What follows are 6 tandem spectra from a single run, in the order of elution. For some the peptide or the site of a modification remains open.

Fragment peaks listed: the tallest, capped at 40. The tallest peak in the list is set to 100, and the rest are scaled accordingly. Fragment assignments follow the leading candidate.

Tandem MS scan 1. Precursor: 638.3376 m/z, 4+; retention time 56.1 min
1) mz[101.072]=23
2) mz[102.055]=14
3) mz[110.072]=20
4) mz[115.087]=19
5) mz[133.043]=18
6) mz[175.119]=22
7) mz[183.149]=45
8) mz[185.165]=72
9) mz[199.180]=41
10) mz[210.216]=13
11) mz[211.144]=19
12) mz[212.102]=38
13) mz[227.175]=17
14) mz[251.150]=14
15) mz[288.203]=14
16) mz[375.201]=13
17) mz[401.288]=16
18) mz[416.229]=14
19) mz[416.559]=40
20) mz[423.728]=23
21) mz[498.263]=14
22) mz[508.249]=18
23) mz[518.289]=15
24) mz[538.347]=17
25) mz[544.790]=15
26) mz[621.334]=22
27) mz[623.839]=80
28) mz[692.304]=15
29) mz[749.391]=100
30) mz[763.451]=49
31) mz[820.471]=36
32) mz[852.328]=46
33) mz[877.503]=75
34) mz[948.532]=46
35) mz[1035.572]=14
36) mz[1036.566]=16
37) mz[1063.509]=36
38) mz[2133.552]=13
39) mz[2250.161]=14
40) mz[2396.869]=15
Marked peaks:
y1+ +R	175.119
y2+ +L	288.203
y3+ +I	401.288
y4+ +H	538.347
y7+ +PGA	763.451
y8+ +G	820.471
y9+ +G	877.503
y10+ +A	948.532
y11+ +S	1035.572
y11++	518.289
y13++ +PN	623.839
y13+++	416.229
b5+	508.249
b6+ +L	621.334
b7+ +Q	749.391
b7++	375.201
b8++ +P	423.728
b10++ +LE	544.790
a2+	101.072
internal-PL-CO	183.149
internal-IL-CO	199.180
internal-PL	211.144
internal-PN	212.102
internal-IL	227.175
internal-LH	251.150
E immonium	102.055
H immonium	110.072
y13+++ iso1	416.559
Best match: GAELHLQPLEGGTPNSAGGPGAHILR picked at isotope +1 (confidence 90%)
Monoisotopic mass: 2548.3146 Da
Cleavages seen: 15 of 25
Measured neutral mass: 2549.321 Da (M+1 peak)

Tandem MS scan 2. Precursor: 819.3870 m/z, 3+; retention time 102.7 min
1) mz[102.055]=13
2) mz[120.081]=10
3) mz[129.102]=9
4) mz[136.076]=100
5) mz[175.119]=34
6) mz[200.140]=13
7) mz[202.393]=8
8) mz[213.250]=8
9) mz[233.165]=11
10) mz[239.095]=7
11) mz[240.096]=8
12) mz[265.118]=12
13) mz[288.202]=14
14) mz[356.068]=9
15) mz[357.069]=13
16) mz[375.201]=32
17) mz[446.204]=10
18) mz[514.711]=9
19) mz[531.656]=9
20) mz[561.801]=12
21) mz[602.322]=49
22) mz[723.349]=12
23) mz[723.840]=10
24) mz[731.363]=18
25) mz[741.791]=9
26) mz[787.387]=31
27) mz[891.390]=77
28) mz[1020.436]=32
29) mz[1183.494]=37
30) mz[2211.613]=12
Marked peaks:
y1+ +R	175.119
y2+ +I	288.202
y5+ +AEN	602.322
y6+ +E	731.363
y7+ +C[Carbamidomethyl]	891.390
y7++	446.204
y8+ +E	1020.436
y9+ +Y	1183.494
b3+ +IFN	375.201
a2+	233.165
E immonium	102.055
F immonium	120.081
Y immonium	136.076
Best match: IFNIQLEDEGIYEC[Carbamidomethyl]EAENIR picked at isotope +1 (confidence 90%)
Monoisotopic mass: 2454.1373 Da
Cleavages seen: 8 of 19
Measured neutral mass: 2455.139 Da (M+1 peak)

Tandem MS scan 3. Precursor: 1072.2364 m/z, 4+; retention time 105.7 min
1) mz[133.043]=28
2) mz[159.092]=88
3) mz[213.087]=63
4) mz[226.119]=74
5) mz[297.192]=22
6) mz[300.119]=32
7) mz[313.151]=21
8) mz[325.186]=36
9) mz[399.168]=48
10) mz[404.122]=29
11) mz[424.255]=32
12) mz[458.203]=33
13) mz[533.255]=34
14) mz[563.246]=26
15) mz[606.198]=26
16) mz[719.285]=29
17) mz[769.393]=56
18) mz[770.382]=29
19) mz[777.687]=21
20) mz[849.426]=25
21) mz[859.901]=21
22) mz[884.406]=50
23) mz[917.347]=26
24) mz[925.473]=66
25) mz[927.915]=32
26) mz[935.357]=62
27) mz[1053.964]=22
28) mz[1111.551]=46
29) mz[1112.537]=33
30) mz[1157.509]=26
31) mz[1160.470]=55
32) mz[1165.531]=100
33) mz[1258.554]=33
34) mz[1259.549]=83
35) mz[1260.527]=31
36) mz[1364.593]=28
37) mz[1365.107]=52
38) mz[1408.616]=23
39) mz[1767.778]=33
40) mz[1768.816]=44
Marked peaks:
y4+	533.255
y6+ +HV	769.393
y8+ +GV	925.473
y9+ +W	1111.551
y15+	1767.778
y15++	884.406
y16++ +S	927.915
y20++	1165.531
y21++ +W	1258.554
y23++ +PD	1364.593
b6+	606.198
b7+ +L	719.285
b9+ +SE	935.357
b12+ +PAG	1160.470
b13+ +V	1259.549
b9-H2O+	917.347
internal-PD	213.087
internal-PQ	226.119
internal-SPD	300.119
internal-PQS	313.151
internal-PAGV	325.186
internal-PDW	399.168
internal-QDC[Carbamidomethyl]	404.122
internal-PAGVV	424.255
internal-PQSYS	563.246
C(cam) immonium	133.043
W immonium	159.092
Best match: AMC[Carbamidomethyl]GGELSEPAGVVLSPDWPQSYSPGQDC[Carbamidomethyl]VWGVHVQEEK (confidence 90%)
Monoisotopic mass: 4284.9191 Da
Precursor mass error: -0.6 ppm
Cleavages seen: 14 of 38
Measured neutral mass: 4284.916 Da

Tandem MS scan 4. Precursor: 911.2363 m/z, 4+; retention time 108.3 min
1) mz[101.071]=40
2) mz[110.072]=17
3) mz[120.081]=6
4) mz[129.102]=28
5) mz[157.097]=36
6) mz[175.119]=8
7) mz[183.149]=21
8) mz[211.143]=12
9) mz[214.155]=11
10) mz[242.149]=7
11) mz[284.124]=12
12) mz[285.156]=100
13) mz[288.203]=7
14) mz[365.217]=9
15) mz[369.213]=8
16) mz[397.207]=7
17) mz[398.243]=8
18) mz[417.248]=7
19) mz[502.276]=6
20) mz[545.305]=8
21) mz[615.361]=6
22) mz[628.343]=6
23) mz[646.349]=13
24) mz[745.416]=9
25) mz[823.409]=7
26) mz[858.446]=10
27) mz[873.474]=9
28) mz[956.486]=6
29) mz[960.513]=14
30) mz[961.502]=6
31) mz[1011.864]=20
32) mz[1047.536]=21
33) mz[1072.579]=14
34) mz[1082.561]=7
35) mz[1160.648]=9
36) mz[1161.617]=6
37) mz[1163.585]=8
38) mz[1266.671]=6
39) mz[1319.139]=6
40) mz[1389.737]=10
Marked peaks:
y3+ +FAK	365.217
y4+ +H	502.276
y5+ +L	615.361
y8+ +GAD	858.446
y10+ +TI	1072.579
y28+++	1011.864
b2+ +GV	157.097
b3+ +Q	285.156
b4+ +I	398.243
b9-H2O+	873.474
b20-NH3++	1082.561
a2+	129.102
internal-IP-CO	183.149
internal-IP	211.143
internal-QI-CO	214.155
internal-QI	242.149
internal-PEG	284.124
internal-LPEG	397.207
Q immonium	101.071
H immonium	110.072
F immonium	120.081
Best match: GVQIPLPEGINFVHEVVTNHAGFLTIGADLHFAK picked at isotope +1 (confidence 60%); alternatively GVQIPLPEGIN[Deamidated]FVHEVVTNHAGFLTIGADLHFAK (confidence 25%); alternatively GVQIPLPEGINFVHEVVTN[Deamidated]HAGFLTIGADLHFAK (confidence 5%)
Measured neutral mass: 3640.916 Da (M+1 peak)

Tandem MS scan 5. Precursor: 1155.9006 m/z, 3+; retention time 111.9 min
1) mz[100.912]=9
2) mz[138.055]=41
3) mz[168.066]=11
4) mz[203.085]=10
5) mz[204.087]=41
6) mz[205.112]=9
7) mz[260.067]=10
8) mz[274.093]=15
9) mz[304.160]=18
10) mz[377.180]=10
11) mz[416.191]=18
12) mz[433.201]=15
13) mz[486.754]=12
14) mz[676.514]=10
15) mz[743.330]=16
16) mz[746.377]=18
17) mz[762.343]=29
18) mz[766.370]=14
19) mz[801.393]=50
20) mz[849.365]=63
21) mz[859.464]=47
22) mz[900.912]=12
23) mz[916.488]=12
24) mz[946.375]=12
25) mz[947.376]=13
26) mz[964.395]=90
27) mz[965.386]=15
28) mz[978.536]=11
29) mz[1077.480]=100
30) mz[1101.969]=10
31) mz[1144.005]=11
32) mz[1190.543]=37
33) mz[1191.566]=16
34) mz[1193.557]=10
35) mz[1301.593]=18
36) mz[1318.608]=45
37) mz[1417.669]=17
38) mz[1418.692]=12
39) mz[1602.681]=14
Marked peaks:
y2+ +ER	304.160
y3+ +E	433.201
y6+ +SNQ	762.343
y7+ +S	849.365
y8+ +D	964.395
y9+ +L	1077.480
y10+ +L	1190.543
y11+ +Q	1318.608
y12+ +V	1417.669
b4+	377.180
b8+	746.377
b9+ +L	859.464
b10+ +G	916.488
y8-H2O+	946.375
y8-NH3+	947.376
y11-NH3+	1301.593
y14-H2O++	801.393
b5-H2O+	416.191
internal-AM	203.085
Best match: SFAAGIQALGGTNINDAMLMAVQLLDSSNQEER picked at isotope +1 (confidence 90%)
Monoisotopic mass: 3463.6712 Da
Cleavages seen: 13 of 32
Measured neutral mass: 3464.680 Da (M+1 peak)

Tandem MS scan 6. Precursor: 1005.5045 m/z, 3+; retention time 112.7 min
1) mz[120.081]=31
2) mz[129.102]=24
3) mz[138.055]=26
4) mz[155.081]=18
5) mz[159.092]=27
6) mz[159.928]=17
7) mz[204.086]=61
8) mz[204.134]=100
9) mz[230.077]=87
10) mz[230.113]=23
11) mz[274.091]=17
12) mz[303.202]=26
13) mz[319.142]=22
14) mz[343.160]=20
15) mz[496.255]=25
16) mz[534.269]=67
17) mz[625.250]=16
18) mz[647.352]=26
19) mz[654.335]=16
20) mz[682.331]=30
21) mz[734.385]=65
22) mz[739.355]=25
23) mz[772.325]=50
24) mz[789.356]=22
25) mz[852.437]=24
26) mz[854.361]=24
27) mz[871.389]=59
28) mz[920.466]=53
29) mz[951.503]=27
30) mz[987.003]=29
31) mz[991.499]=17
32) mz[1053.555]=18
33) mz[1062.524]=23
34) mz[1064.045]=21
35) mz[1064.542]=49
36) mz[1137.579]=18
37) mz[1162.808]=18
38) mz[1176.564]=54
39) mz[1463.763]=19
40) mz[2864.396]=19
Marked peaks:
y2+ +GK	204.134
y3+ +V	303.202
y5+ +C[Carbamidomethyl]A	534.269
y6+ +L	647.352
y7+ +S	734.385
y8+ +W	920.466
y9+ +A	991.499
y9++	496.255
y18++	987.003
y20++ +PG	1064.045
b2+ +DN	230.077
b3+ +L	343.160
b7+	789.356
y1-H2O+	129.102
b6-NH3+	625.250
b7-NH3+	772.325
b8-NH3+	871.389
internal-PG	155.081
internal-GNF	319.142
internal-PGPPFW	682.331
F immonium	120.081
W immonium	159.092
y20++ iso1	1064.542
Best match: DNLQGNFVPGPPFWGLVNAAWSLC[Carbamidomethyl]AVGK (confidence 99%)
Monoisotopic mass: 3013.4909 Da
Precursor mass error: +0.3 ppm
Cleavages seen: 12 of 27
Measured neutral mass: 3013.492 Da

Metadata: The sample material stems from Homo sapiens. Label-free quantitative proteomics of cerebrospinal fluid from patients with neuronopathic (type 3) Gaucher disease compared with age-matched controls, to find markers of brain pathology. Each subject's CSF was injected in technical triplicate. Conditions of this sample: material: cerebrospinal fluid; method: label-free nanoLC-MS/MS, Q Exactive DDA Top12. Acquired with HCD fragmentation.